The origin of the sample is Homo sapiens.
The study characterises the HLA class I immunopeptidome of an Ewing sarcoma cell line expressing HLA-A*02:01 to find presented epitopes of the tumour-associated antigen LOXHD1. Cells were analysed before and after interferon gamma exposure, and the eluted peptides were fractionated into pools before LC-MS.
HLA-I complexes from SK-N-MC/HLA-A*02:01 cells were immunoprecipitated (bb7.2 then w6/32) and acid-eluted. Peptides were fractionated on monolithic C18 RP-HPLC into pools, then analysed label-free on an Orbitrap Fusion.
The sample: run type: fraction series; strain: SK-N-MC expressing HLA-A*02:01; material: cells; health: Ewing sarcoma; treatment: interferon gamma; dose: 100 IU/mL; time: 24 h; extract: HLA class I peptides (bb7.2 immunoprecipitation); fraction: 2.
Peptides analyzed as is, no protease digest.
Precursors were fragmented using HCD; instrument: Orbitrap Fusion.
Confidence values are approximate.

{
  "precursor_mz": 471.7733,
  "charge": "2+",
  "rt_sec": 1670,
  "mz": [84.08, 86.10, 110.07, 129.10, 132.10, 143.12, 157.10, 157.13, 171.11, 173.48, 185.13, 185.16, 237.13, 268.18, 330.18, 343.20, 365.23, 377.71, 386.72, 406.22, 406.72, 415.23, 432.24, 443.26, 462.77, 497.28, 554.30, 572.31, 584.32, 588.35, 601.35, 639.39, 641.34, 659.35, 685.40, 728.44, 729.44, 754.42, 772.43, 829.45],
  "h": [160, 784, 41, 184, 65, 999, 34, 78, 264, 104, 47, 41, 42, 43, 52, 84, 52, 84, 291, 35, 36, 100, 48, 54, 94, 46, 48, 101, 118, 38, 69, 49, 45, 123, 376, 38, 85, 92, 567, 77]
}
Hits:
- GLSPRKDGL (99%)
Calculated mass: 941.5294 Da
Share of listed intensity explained: 74%
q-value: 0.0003
From protein: Protein LBH (LBH, Q53QV2)
Organism: Homo sapiens
Order not fixed by the main ion series: none
Peak annotations: imm(K-NH3) (84.08), imm(L/I) (86.10), y1 (132.10), a2 (143.12), b2 (171.11), y6^2 (343.20), b7^2 (377.71), y7^2 (386.72), b8^2 (406.22), b8^2 iso1 (406.72), y4 (432.24), y8^2 (443.26), precursor-H2O^2 (462.77), int(PRKD) (497.28), int(PRKDG) (554.30), y5 (588.35), b6 (639.39), y6 (685.40), b7 (754.42), y7 (772.43)